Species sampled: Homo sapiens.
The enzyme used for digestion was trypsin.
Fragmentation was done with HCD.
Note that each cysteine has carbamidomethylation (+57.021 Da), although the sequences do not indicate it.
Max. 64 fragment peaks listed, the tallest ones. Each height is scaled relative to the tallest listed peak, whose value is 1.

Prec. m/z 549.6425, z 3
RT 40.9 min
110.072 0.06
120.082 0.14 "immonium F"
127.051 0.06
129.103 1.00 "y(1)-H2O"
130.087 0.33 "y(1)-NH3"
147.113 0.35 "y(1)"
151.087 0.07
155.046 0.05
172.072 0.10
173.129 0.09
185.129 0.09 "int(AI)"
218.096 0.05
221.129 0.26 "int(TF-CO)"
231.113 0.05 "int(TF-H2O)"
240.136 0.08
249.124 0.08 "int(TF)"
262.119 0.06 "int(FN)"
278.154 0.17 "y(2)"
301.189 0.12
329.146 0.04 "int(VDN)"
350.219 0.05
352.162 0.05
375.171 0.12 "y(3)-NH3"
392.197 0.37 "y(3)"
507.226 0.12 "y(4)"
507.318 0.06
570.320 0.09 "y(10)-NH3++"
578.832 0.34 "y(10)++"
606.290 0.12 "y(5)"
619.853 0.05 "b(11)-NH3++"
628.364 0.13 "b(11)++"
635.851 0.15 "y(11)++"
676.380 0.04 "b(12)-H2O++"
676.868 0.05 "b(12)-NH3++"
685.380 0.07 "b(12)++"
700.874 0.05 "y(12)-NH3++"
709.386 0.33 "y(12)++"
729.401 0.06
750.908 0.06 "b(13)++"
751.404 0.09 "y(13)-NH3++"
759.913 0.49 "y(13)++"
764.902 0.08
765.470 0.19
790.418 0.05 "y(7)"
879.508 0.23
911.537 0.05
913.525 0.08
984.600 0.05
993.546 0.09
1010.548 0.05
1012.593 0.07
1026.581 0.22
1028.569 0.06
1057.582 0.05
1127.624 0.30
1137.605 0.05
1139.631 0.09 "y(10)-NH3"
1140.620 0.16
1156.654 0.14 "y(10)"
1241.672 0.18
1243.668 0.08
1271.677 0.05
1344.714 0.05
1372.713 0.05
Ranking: {"KTFNPIRAIVDNMK": "near certain, 99%"}
Chemical formula: C73H123N21O20S
Calculated monoisotopic mass: 1645.8974 Da
Error: +5.0 ppm
Share of listed intensity explained: 64%
Bonds covered: 10 of 13
From protein: Tyrosine aminotransferase (TAT, P17735)
Position in protein: 51-64
Taxon: Homo sapiens
Observed mass: 1645.906 Da